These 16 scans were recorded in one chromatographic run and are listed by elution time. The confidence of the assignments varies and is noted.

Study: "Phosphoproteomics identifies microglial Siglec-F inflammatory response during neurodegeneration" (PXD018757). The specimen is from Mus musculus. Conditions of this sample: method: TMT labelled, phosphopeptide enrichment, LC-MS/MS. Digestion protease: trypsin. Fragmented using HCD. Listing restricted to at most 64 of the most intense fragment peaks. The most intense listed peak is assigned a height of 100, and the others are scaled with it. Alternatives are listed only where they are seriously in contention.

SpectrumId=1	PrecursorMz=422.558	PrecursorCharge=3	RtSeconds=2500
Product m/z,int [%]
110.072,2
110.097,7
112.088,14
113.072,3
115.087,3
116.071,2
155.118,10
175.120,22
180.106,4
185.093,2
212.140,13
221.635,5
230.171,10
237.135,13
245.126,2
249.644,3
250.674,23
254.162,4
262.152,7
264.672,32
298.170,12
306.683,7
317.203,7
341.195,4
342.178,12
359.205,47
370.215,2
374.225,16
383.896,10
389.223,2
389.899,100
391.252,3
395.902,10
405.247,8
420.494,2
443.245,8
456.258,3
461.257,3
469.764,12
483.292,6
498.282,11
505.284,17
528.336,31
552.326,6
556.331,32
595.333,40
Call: (tmt)-SGS(ph)LPRPSR
Conf.: 95%
Mods: a TMT 6/10/11-plex tag on the N-terminus and phosphorylation on S3 | Matched intensity: 63% | Precursor neutral mass: 1264.652 Da
Fragment matches: [(112.088, "imm(R-NH3)"), (175.120, "y1"), (180.106, "y3++"), (185.093, "int. PS"), (230.171, "intact tag"), (245.126, "y2-NH3"), (249.644, "y4-NH3++"), (254.162, "int. PR"), (262.152, "y2"), (298.170, "y5-NH3++"), (306.683, "y5++"), (317.203, "b1"), (341.195, "y3-H2O"), (342.178, "y3-NH3"), (359.205, "y3"), (374.225, "b2"), (389.899, "precursor-H3PO4+++"), (405.247, "b6-H3PO4++"), (443.245, "b3-H3PO4"), (498.282, "y4-NH3"), (556.331, "b4-H3PO4"), (595.333, "y5-NH3")]

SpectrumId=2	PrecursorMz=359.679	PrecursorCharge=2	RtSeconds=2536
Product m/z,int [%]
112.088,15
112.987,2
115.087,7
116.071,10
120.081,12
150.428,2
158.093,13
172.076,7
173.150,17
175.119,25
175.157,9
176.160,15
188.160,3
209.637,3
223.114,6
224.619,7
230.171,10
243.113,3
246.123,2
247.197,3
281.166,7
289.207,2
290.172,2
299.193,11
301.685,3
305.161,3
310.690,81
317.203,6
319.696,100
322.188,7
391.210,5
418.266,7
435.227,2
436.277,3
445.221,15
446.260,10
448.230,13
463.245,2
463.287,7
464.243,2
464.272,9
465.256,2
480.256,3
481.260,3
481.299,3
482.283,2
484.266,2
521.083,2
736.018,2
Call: unassigned
Precursor neutral mass: 717.343 Da

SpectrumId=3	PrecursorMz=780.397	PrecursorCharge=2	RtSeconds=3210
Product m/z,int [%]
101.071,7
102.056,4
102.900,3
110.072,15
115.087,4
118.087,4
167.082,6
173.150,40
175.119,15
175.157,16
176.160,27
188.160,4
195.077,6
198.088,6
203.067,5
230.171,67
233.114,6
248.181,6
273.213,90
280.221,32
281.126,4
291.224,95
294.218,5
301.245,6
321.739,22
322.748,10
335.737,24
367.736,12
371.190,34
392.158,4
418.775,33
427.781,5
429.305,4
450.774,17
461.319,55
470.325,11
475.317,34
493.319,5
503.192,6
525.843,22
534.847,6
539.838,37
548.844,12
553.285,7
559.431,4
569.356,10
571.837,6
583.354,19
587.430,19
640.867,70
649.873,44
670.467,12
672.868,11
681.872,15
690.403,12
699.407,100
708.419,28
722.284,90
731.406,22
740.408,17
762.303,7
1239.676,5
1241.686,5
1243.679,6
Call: unidentified
Precursor neutral mass: 1558.779 Da

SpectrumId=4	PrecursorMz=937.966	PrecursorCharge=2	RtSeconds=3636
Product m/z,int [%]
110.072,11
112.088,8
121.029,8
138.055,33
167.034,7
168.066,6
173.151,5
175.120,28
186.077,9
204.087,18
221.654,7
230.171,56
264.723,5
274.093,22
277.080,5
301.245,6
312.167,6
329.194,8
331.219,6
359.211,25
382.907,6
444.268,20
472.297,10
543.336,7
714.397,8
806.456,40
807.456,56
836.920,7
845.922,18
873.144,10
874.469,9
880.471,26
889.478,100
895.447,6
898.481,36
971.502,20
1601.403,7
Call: (tmt)-ELAGNSST(ph)PPPVSPGR
Conf.: 60%
Alternative assignments: (tmt)-ELAGNSS(ph)TPPPVSPGR (prob. 20%); (tmt)-ELAGNS(ph)STPPPVSPGR (prob. 20%)
Localization is not certain.
Precursor neutral mass: 1873.917 Da
Fragment matches (first sequence): [(112.088, "imm(R-NH3)"), (175.120, "y1"), (230.171, "intact tag"), (312.167, "y3-NH3"), (329.194, "y3"), (331.219, "a1"), (359.211, "b1"), (472.297, "b2"), (543.336, "b3"), (714.397, "b5"), (806.456, "y8"), (971.502, "b8-H3PO4")]

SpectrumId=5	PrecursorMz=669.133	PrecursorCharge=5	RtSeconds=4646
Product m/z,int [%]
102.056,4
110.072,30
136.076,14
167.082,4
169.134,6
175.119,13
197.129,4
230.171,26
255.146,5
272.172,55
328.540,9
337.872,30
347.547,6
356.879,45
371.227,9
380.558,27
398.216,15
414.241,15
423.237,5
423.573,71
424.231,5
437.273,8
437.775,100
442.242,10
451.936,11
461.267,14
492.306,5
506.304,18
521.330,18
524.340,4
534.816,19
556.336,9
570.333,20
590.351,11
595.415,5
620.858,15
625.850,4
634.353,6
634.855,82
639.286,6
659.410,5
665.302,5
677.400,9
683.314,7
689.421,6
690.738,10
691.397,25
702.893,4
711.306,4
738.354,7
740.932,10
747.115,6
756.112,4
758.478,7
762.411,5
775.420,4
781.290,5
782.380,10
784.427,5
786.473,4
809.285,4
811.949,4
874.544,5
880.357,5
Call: none found
Precursor neutral mass: 3340.629 Da

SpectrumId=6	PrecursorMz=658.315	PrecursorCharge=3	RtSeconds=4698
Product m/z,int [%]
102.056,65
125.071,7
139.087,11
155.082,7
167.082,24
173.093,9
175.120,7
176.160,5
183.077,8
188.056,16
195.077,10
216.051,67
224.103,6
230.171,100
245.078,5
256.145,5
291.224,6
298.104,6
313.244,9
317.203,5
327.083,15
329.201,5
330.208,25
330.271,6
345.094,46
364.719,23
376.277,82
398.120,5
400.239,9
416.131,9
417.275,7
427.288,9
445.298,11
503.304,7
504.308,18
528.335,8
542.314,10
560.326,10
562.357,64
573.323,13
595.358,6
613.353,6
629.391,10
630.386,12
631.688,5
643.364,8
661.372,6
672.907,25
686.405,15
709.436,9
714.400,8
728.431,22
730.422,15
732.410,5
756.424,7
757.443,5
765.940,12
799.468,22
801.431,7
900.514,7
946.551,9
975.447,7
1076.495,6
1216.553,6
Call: unassigned
Precursor neutral mass: 1971.923 Da

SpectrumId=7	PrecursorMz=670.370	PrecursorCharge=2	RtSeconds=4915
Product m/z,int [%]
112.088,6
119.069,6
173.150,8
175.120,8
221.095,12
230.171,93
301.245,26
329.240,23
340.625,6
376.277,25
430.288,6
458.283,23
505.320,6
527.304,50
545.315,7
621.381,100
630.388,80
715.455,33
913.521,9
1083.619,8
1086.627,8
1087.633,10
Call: (tmt)-VES(ph)PLEK(tmt)
Conf.: 90%
Mods: a TMT 6/10/11-plex tag on the N-terminus, phosphorylation on S3 and a TMT 6/10/11-plex tag on K7 | Matched intensity: 71% | Precursor neutral mass: 1338.725 Da
Fragment matches: [(230.171, "intact tag"), (301.245, "a1"), (329.240, "b1"), (376.277, "y1"), (430.288, "a2"), (458.283, "b2"), (505.320, "y2"), (527.304, "b3-H3PO4"), (621.381, "precursor-H3PO4++"), (715.455, "y4"), (913.521, "y6-H3PO4")]

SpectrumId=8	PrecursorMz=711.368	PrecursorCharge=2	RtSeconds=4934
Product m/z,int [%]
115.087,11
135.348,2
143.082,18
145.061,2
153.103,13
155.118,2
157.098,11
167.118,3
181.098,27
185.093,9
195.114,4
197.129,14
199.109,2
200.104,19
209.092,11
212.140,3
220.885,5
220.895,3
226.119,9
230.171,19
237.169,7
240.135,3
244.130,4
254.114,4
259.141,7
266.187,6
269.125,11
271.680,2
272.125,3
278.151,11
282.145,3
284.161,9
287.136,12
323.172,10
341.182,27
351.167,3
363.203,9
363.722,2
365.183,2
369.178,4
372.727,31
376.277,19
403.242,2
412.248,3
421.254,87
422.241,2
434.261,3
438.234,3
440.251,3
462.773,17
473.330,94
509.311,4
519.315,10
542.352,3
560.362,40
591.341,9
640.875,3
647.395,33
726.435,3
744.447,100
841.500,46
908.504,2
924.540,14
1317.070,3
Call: no peptide assigned
Precursor neutral mass: 1420.721 Da

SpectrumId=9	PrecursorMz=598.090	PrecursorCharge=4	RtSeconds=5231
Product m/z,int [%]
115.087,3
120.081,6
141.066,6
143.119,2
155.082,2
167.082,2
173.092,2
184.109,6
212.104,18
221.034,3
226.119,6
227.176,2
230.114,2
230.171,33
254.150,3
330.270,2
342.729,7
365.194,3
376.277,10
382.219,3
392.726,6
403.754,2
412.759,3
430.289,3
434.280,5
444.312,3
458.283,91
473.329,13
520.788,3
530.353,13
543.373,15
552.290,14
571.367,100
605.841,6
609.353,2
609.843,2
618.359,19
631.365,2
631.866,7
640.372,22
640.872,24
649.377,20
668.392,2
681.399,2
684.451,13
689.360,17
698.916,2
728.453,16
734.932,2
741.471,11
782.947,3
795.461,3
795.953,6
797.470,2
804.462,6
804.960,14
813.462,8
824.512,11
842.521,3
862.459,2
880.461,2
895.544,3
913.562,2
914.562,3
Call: unassigned
Precursor neutral mass: 2388.331 Da

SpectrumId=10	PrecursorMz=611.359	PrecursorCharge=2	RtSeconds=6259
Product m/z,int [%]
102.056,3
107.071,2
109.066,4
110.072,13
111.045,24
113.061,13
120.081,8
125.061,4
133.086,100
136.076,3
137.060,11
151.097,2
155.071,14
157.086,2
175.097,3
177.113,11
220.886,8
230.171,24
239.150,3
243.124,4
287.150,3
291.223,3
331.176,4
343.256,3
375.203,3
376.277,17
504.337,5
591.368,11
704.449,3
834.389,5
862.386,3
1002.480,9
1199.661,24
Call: no reliable match
Precursor neutral mass: 1220.703 Da

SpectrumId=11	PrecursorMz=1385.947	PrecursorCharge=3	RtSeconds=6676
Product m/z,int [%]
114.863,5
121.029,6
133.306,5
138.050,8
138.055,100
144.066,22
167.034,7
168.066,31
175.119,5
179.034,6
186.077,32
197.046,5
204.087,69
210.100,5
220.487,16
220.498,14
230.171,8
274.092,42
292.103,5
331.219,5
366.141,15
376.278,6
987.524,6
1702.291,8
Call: unassigned
Precursor neutral mass: 4154.819 Da

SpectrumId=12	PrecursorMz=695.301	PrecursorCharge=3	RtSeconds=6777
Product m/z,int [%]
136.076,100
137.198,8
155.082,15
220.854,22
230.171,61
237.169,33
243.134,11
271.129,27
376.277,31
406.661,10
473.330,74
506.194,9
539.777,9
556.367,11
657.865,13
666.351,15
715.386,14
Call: no reliable match
Precursor neutral mass: 2082.881 Da

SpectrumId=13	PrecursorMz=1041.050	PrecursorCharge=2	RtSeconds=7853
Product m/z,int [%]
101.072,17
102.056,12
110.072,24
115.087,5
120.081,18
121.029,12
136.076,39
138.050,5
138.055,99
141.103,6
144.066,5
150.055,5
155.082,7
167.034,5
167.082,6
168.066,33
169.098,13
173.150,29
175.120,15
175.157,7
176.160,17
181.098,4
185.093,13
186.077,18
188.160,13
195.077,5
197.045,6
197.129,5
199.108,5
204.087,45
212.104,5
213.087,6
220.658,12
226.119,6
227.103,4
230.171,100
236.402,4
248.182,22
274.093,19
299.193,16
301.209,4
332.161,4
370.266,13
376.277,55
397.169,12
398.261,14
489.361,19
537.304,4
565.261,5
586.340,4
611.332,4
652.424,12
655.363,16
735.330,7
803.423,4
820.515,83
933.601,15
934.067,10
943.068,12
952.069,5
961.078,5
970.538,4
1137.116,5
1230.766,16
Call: (tmt)-S(ph)VSTS(ph)PSILPAYLK(tmt)
Conf.: 90%
Alternative assignments: (tmt)-S(ph)VS(ph)TSPSILPAYLK(tmt) (prob. 10%)
Localization is not certain.
Mods: a TMT 6/10/11-plex tag on the N-terminus, phosphorylation on S1, phosphorylation on S5 and a TMT 6/10/11-plex tag on K14 | Matched intensity: 37% | Precursor neutral mass: 2080.085 Da
Fragment matches (first sequence): [(136.076, "imm(Y)"), (230.171, "intact tag"), (332.161, "int. PAY"), (376.277, "y1"), (397.169, "b1"), (398.261, "b2-H3PO4"), (489.361, "y2"), (565.261, "b3-H2O"), (586.340, "b4-H3PO4"), (652.424, "y3"), (820.515, "y5"), (933.601, "y6"), (1230.766, "y9")]

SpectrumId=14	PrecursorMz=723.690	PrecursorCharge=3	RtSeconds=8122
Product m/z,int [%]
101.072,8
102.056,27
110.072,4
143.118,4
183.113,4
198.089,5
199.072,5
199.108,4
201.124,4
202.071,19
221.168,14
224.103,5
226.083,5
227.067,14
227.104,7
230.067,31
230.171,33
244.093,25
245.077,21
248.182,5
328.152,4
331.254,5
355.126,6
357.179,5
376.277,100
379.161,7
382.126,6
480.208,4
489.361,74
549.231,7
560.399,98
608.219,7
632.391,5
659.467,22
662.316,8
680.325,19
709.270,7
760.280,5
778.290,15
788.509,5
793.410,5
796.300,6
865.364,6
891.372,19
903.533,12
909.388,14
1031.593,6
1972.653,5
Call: unidentified
Precursor neutral mass: 2168.048 Da

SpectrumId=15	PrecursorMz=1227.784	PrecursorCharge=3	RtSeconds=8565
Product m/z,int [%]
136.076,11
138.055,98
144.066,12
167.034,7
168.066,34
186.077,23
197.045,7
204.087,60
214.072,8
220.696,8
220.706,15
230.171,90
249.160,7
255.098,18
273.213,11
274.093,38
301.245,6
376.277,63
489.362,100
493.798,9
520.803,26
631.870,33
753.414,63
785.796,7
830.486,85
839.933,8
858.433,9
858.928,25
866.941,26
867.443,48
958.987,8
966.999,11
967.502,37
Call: unknown
Precursor neutral mass: 3680.330 Da

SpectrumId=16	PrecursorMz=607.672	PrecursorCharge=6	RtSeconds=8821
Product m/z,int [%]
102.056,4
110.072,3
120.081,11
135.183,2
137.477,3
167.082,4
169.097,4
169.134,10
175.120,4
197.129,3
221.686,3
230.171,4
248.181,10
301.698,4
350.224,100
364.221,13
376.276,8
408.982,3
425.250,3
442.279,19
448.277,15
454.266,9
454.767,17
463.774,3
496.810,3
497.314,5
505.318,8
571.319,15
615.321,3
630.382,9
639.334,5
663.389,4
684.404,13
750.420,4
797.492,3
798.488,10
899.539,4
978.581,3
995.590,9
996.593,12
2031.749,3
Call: not identified
Precursor neutral mass: 3639.988 Da